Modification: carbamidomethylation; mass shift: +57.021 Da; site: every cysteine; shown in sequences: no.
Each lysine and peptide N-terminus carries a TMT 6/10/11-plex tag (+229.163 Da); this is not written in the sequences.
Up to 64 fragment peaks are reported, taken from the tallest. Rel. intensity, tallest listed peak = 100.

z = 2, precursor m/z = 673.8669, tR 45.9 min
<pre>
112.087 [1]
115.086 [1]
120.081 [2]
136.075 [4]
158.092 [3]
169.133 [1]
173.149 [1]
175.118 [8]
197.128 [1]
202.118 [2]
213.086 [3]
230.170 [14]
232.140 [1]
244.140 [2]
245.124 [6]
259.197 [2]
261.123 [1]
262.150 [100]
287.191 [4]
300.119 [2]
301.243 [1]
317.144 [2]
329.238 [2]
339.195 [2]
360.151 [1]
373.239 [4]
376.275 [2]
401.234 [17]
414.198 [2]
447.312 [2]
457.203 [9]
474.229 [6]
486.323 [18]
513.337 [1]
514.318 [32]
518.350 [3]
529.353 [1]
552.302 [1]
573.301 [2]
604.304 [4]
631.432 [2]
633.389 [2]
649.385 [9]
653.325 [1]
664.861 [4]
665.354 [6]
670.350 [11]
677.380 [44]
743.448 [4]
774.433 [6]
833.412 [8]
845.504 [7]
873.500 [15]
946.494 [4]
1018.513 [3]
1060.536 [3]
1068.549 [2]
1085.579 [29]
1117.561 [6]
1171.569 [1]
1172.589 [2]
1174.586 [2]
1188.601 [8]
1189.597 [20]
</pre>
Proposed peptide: GNIYPVPDSR (prob. 0.99)
Calculated mass: 1345.7193 Da; Precursor mass error: -0.0 ppm; Bond coverage: 8 of 9; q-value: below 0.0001; Protein match: L-2-hydroxyglutarate dehydrogenase, mitochondrial (L2HGDH, A0ABI7WK43); Position in protein: 304-313
Marked peaks: imm(R-NH3) = 112.087; imm(Y) = 136.075; y(1)-NH3 = 158.092; int. PV-CO = 169.133; y(1) = 175.118; int. PV = 197.128; int. PD = 213.086; intact tag = 230.170; y(2)-H2O = 244.140; y(2)-NH3 = 245.124; a(1) = 259.197; int. YP = 261.123; y(2) = 262.150; b(1) = 287.191; int. PDS = 300.119; y(3)-NH3 = 360.151; a(2) = 373.239; b(2) = 401.234; y(4)-NH3 = 457.203; y(4) = 474.229; a(3) = 486.323; b(3) = 514.318; y(5) = 573.301; a(4) = 649.385; y(6)-NH3 = 653.325; prec-H2O 2+ = 664.861; prec-NH3 2+ = 665.354; y(6) = 670.350; b(4) = 677.380; b(5) = 774.433; y(7) = 833.412; a(6) = 845.504; b(6) = 873.500; y(8) = 946.494; y(9) = 1060.536; b(8)-NH3 = 1068.549; b(8) = 1085.579

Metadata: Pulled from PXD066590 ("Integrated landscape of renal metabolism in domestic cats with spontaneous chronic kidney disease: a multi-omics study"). organism=Felis catus. Tissue bead-beaten in RIPA, spiked with beta-lactoglobulin, reduced, alkylated, acetone precipitated, trypsin/Lys-C digested, TMT 6-plex labelled, pooled, RP and SCX cleaned; nanoLC-MS/MS on Orbitrap Fusion Lumos, three injections per TMT set. Sample details: material: kidney cortex. For digestion, trypsin was used. Recorded on Orbitrap Fusion Lumos.